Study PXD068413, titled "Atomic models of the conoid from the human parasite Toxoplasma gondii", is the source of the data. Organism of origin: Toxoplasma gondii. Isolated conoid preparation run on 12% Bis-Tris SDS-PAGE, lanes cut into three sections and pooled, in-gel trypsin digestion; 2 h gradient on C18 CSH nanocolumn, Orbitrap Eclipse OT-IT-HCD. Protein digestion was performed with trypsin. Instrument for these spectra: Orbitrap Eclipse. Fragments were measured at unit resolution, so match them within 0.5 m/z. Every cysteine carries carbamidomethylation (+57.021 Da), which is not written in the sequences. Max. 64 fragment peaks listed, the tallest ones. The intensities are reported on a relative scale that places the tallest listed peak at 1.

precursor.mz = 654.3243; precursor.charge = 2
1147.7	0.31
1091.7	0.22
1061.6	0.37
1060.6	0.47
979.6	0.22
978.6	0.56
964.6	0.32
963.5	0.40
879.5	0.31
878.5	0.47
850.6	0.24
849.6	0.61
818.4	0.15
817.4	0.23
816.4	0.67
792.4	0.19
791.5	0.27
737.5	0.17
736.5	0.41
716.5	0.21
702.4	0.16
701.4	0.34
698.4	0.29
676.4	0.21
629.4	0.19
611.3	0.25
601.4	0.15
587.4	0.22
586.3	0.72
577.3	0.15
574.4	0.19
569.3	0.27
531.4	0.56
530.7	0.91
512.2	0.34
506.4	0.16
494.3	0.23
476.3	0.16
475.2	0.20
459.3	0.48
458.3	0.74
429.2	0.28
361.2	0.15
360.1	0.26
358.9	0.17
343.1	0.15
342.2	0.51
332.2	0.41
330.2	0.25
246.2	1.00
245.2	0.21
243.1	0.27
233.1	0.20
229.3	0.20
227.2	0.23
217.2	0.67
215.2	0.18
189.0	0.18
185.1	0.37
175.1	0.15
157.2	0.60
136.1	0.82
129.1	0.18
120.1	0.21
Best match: TDLELTEEMVK (confidence 99%)
Molecular formula: C55H94N12O22S
Calculated mass: 1306.6326 Da
Error: +1.1 ppm
Matched intensity: 22%
Cleavages seen: 6 of 10
Protein match: Uncharacterized protein (TGME49_297810, A0A125YGW7)
Measured neutral mass: 1306.634 Da
Annotation: y2 at 246.2, y4 at 506.4, y6 at 736.5, y7 at 849.6, y8 at 978.6, y9 at 1091.7, b2 at 217.2, b3 at 330.2, y2-NH3 at 229.3, y6 M+1 at 737.5, y7 M+1 at 850.6, y8 M+1 at 979.6